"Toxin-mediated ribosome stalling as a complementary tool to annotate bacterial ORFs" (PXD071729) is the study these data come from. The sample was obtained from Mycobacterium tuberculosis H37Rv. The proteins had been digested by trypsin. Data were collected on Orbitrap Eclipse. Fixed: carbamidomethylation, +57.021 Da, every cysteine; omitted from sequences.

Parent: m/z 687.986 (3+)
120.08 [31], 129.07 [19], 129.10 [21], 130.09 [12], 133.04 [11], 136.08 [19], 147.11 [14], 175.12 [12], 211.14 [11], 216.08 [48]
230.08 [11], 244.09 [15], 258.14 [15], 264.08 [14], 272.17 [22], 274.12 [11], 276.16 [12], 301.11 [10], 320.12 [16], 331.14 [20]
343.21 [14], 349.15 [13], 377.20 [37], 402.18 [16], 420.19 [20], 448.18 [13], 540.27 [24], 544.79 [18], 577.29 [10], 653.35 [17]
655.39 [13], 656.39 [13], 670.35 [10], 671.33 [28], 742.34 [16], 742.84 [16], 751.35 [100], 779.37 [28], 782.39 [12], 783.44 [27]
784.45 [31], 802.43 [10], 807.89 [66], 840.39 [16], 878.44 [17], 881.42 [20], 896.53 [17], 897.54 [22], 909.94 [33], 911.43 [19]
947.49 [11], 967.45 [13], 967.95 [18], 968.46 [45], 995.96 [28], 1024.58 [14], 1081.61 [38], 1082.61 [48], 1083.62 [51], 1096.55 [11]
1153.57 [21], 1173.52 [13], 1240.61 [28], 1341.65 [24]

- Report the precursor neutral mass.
  Subtract 1.00728 from the m/z and multiply the result by 3: 2060.936 Da.

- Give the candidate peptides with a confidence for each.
  AGDGFICTSGKGEELYTEK
Estimated probability: 0.99
Could also be: none

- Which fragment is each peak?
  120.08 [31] [immonium F], 129.07 [19] [b2], 129.10 [21] [y1-H2O], 130.09 [12] [y1-NH3], 133.04 [11] [immonium C(cam)], 136.08 [19] [immonium Y], 147.11 [14] [y1], 175.12 [12] [unknown], 211.14 [11] [unknown], 216.08 [48] [unknown]
230.08 [11] [internal GDG], 244.09 [15] [b3], 258.14 [15] [y2-H2O], 264.08 [14] [unknown], 272.17 [22] [unknown], 274.12 [11] [internal IC], 276.16 [12] [y2], 301.11 [10] [b4], 320.12 [16] [internal DGF], 331.14 [20] [unknown]
343.21 [14] [unknown], 349.15 [13] [unknown], 377.20 [37] [y3], 402.18 [16] [unknown], 420.19 [20] [a5], 448.18 [13] [b5], 540.27 [24] [y4], 544.79 [18] [unknown], 577.29 [10] [y10^2], 653.35 [17] [y5]
655.39 [13] [unknown], 656.39 [13] [unknown], 670.35 [10] [unknown], 671.33 [28] [y12^2], 742.34 [16] [y13-H2O^2], 742.84 [16] [y13-NH3^2], 751.35 [100] [y13^2], 779.37 [28] [unknown], 782.39 [12] [y6], 783.44 [27] [unknown]
784.45 [31] [unknown], 802.43 [10] [unknown], 807.89 [66] [y14^2], 840.39 [16] [unknown], 878.44 [17] [unknown], 881.42 [20] [y15^2], 896.53 [17] [unknown], 897.54 [22] [unknown], 909.94 [33] [y16^2], 911.43 [19] [unknown]
947.49 [11] [unknown], 967.45 [13] [y17^2], 967.95 [18] [y17^2 isotope], 968.46 [45] [y8], 995.96 [28] [y18^2], 1024.58 [14] [unknown], 1081.61 [38] [unknown], 1082.61 [48] [unknown], 1083.62 [51] [unknown], 1096.55 [11] [y9]
1153.57 [21] [y10], 1173.52 [13] [unknown], 1240.61 [28] [y11], 1341.65 [24] [y12]
Likely interfering peptide: CMGGAIQAQLAPR, 2+, precursor 686.85. Ions: 175.12 (y1) | 272.17 (y2) | 343.21 (y3) | 655.39 (y6) | 783.44 (y7) | 896.53 (y8) | 1081.61 (y11)